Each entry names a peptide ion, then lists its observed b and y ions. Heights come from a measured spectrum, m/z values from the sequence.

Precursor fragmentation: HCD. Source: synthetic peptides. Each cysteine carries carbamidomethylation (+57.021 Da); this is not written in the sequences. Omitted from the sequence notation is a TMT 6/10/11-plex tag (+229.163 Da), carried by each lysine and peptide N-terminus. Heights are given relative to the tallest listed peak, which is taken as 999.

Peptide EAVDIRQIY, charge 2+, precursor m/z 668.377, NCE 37
182.081 60 y1
359.213 120 b1
430.250 120 b2
457.269 180 b6²⁺
521.298 90 b7²⁺
577.840 70 b8²⁺
579.325 30 y4
644.345 999 b4
692.409 949 y5
757.429 90 b5
807.436 30 y6
906.504 40 y7
913.530 30 b6
977.541 110 y8

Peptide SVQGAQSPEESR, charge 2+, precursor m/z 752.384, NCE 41
175.119 629 y1
262.151 969 y2
317.202 999 b1
391.194 370 y3
416.271 549 b2
520.236 40 y4
544.329 490 b3
601.351 589 b4
617.289 380 y5
672.388 649 b5
704.321 250 y6
800.446 559 b6
832.380 100 y7
887.478 320 b7
903.417 140 y8
960.438 470 y9
1088.497 300 y10
1113.574 70 b9
1187.565 250 y11
1242.616 50 b10

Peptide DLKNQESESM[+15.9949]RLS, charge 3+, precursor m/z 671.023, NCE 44
106.050 30 y1
219.134 90 y2
345.197 999 b1
375.235 180 y3
408.273 230 b3²⁺
458.281 280 b2
465.295 270 b4²⁺
529.324 270 b5²⁺
593.845 370 b6²⁺
637.361 230 b7²⁺
701.883 240 b8²⁺
745.399 140 b9²⁺
777.393 10 y11²⁺
896.967 110 b11²⁺
1636.825 30 b10

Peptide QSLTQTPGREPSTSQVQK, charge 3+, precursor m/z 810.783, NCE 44
358.229 999 b1
376.276 599 y1
445.261 909 b2
504.334 529 y2
558.345 649 b3
603.403 240 y3
659.393 470 b4
731.461 90 y4
771.925 40 y12²⁺
787.451 569 b5
818.493 150 y5
888.499 340 b6
914.474 60 b15²⁺
919.541 50 y6
1006.573 50 y7
1042.573 80 b8
1103.626 200 y8

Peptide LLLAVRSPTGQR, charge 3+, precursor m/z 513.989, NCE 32
175.119 589 y1
279.653 140 y5²⁺
303.178 30 y2
323.169 70 y6²⁺
343.254 180 b1
360.199 60 y3
401.220 60 y7²⁺
448.318 729 b6²⁺
450.754 50 y8²⁺
456.338 330 b2
461.247 90 y4
486.273 90 y9²⁺
491.834 310 b7²⁺
542.815 110 y10²⁺
558.299 689 y5
569.422 410 b3
590.884 390 b9²⁺
599.357 350 y11²⁺
619.395 400 b10²⁺
640.460 729 b4
645.331 719 y6
683.424 999 b11²⁺
739.528 190 b5

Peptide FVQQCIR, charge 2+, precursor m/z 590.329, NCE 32
175.119 999 y1
288.203 80 y2
377.239 470 b1
448.234 80 y3
476.307 500 b2
576.292 150 y4
604.366 599 b3
704.351 290 y5
732.424 549 b4
803.419 639 y6
892.455 629 b5
1005.539 370 b6

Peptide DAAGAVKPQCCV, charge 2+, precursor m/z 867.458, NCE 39
278.117 120 y2
345.197 819 b1
416.234 470 b2
438.148 170 y3
487.271 320 b3
536.332 410 b7²⁺
544.293 569 b4
566.206 20 y4
615.330 999 b5
648.887 80 b9²⁺
663.259 240 y5
714.398 470 b6
728.903 30 b10²⁺
1020.517 120 y6
1071.656 40 b7
1247.644 20 y9
1318.681 10 y10
1389.718 10 y11

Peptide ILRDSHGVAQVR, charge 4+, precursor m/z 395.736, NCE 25
175.119 90 y1
237.145 50 y4²⁺
274.187 110 y2
286.679 20 y5²⁺
306.723 20 b3²⁺
315.190 20 y6²⁺
317.857 360 b6³⁺
336.864 430 b7³⁺
343.254 10 b1
364.237 30 b4²⁺
369.887 220 b8³⁺
383.720 20 y7²⁺
393.566 110 b9³⁺
402.246 250 y3
407.753 50 b5²⁺
436.252 30 b10³⁺
456.338 10 b2
473.283 999 y4
476.282 350 b6²⁺
484.749 20 y9²⁺
504.793 929 b7²⁺
554.327 130 b8²⁺
572.352 90 y5
589.846 70 b9²⁺
629.373 110 y6
653.875 40 b10²⁺